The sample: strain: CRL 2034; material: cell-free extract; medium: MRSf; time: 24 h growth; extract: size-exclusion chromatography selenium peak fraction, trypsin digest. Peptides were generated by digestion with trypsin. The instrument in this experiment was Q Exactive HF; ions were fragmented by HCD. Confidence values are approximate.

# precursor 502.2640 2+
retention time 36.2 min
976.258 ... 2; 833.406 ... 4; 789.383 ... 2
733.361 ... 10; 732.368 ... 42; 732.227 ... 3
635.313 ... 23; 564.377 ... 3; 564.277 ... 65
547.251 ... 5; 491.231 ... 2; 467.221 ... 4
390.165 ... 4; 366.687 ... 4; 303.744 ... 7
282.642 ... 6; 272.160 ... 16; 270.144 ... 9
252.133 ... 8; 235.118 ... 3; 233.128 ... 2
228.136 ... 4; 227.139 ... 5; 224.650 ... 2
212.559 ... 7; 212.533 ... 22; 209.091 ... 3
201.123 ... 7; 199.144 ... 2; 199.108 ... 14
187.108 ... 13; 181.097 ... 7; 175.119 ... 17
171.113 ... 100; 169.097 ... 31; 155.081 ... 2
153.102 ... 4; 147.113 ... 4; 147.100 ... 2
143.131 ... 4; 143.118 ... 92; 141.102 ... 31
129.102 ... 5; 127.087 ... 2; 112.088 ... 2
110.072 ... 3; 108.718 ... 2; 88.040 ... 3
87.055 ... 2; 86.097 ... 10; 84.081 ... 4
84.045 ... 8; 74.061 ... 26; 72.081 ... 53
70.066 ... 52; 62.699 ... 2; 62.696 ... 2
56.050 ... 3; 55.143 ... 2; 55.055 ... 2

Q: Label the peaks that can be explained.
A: 171.113 b_2 | 143.118 a_2 | 564.277 y_4 | 72.081 immonium V | 70.066 immonium P | 732.368 y_6 | 141.102 internal-PA-CO | 169.097 internal-PA | 74.061 immonium T | 635.313 y_5 | 175.119 y_1 | 272.160 b_3 | 199.108 internal-TP | 270.144 internal-TPA | 252.133 internal-TPA-H2O | 84.045 immonium E-H2O | 201.123 internal-VT | 181.097 internal-TP-H2O | 282.642 y_4²⁺ | 547.251 y_4-NH3 | 366.687 y_6²⁺ | 390.165 internal-PYE | 467.221 y_3 | 153.102 b_2-H2O | 112.088 immonium R-NH3

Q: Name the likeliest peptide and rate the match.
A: AVTPAPYER - high